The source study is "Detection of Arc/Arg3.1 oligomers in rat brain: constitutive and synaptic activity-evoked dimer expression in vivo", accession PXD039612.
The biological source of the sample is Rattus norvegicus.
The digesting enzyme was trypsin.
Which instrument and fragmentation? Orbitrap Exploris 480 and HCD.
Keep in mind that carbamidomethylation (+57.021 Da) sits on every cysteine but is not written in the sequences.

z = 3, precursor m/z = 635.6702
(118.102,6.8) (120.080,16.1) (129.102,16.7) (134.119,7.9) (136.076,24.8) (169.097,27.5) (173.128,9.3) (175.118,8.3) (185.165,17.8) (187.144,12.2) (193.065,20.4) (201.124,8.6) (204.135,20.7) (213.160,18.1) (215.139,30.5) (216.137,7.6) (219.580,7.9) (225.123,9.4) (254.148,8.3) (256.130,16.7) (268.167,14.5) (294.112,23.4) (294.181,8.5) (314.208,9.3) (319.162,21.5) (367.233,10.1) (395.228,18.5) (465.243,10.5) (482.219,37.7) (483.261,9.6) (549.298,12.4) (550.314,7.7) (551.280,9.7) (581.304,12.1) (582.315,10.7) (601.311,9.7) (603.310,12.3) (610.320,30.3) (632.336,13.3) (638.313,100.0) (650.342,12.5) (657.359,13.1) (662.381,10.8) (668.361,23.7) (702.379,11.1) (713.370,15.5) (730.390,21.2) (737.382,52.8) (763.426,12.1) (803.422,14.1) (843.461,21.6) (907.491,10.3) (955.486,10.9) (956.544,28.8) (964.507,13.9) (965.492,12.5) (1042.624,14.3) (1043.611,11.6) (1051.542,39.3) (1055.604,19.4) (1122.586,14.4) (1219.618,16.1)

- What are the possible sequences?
  ELGLSSVPASGGLVGVYN[+0.9840]GK (secure, 99%)

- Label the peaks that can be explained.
  638.313 is y6, 737.382 is y7, 1051.542 is y11, 482.219 is y4, 215.139 is a2, 610.320 is y13^2, 169.097 is internal PA, 136.076 is imm(Y), 668.361 is b7-H2O, 319.162 is y3, 204.135 is y2, 395.228 is b4-H2O, 213.160 is internal LV, 185.165 is internal LV-CO, 129.102 is y1-H2O, 256.130 is internal PAS, 1219.618 is y13, 268.167 is internal VPA, 1122.586 is y12, 803.422 is y17^2, 964.507 is y10, 581.304 is y5, 907.491 is y9, 601.311 is y13-H2O^2, 225.123 is b2-H2O, 173.128 is internal LS-CO, 201.124 is internal LS

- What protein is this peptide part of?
  Prenylcysteine oxidase 1 (Pcyox1, Q99ML5), residues 105 to 124.

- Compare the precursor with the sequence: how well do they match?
  Computed m/z 635.6703, giving -0.2 ppm error.

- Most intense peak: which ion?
  The m/z 638.313 peak is y6, meaning the last 6 residues (GVYNGK), charge 1+.